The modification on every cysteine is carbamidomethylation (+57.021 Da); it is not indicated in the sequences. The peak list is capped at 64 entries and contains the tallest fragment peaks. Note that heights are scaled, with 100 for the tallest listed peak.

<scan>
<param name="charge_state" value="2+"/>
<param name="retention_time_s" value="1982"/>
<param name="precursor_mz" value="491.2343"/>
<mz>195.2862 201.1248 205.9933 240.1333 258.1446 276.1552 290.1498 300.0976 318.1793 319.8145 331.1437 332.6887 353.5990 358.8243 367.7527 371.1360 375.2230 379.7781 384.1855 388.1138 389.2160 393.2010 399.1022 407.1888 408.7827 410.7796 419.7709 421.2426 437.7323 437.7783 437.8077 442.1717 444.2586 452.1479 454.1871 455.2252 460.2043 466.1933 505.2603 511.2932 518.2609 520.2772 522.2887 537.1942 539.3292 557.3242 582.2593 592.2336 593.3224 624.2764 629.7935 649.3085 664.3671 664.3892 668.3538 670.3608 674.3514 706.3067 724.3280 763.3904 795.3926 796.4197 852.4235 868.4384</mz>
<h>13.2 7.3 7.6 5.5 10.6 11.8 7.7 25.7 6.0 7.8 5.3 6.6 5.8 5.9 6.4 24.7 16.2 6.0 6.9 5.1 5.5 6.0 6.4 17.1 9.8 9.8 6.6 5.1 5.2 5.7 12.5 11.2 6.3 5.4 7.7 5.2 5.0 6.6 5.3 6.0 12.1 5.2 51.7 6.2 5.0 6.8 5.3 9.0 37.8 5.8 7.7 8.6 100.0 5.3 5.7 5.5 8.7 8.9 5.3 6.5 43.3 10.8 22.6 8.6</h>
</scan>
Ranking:
1) EGMAAFVEK: 99%
Elemental formula: C43H68N10O14S
Matched intensity: 53%
Cleavages seen: 7 of 8
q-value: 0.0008
Protein match: Enoyl-CoA hydratase, mitochondrial (ECHS1, Q58DM8)
Observed mass: 980.454 Da
Stretches of unproven order: E8-K9
Peaks accounted for: y2 = 276.1552, y3 = 375.2230, y4 = 522.2887, y5 = 593.3224, y6 = 664.3671, y6²⁺ = 332.6887, y7 = 795.3926, y8 = 852.4235, y2-H2O = 258.1446, y4-NH3 = 505.2603, b3-H2O = 300.0976, b4-H2O = 371.1360, b5-H2O = 442.1717, internal AAF = 290.1498, internal AFV = 318.1793, internal GMAA = 331.1437, internal AAFV = 389.2160

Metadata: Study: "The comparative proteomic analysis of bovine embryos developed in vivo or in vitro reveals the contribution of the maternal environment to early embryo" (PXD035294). The sample was sourced from Bos taurus. Conditions of this sample: material: pool of 4 embryos; time: 4-6 cell stage. Protein cleavage by trypsin. Mass spectrometer used: timsTOF.